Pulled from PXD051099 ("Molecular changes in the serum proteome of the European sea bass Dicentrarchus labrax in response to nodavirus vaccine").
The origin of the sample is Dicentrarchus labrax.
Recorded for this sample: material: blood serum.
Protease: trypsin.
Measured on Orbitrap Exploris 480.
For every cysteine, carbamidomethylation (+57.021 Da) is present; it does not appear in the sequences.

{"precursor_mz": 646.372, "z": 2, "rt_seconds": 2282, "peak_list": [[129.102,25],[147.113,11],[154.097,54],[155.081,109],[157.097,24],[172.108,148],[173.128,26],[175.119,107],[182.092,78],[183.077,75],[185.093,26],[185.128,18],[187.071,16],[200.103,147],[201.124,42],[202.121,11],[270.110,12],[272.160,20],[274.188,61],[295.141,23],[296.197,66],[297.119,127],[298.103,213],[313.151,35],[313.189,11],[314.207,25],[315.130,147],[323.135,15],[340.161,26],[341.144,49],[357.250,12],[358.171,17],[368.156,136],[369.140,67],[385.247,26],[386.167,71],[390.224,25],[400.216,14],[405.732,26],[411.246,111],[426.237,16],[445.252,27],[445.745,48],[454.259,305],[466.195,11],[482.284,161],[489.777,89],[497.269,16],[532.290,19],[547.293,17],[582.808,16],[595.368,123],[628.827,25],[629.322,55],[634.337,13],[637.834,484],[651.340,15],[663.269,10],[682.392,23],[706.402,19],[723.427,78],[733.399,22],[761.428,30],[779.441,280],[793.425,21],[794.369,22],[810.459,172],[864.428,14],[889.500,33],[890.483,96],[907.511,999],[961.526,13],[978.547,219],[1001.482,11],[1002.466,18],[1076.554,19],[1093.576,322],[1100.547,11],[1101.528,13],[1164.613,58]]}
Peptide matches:
1. LSLAQPPSLHTK	very high
Molecular formula: C58H98N16O17; Monoisotopic mass: 1290.7296 Da; Explained intensity: 40%; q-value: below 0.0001
Peak labels: 147.113 (y1+ +K), 682.392 (y6+), 779.441 (y7+ +P), 390.224 (y7++), 454.259 (y8++ +Q), 978.547 (y9+ +A), 489.777 (y9++), 201.124 (b2+ +LS), 314.207 (b3+ +L), 385.247 (b4+ +A), 907.511 (b9+), 129.102 (y1-H2O+), 761.428 (y7-H2O+), 445.252 (y8-H2O++), 445.745 (y8-NH3++), 961.526 (y9-NH3+), 296.197 (b3-H2O+), 889.500 (b9-H2O+), 890.483 (b9-NH3+), 173.128 (a2+), 357.250 (a4+), 272.160 (int(SLA)), 313.189 (int(LAQ)), 532.290 (int(PPSLH))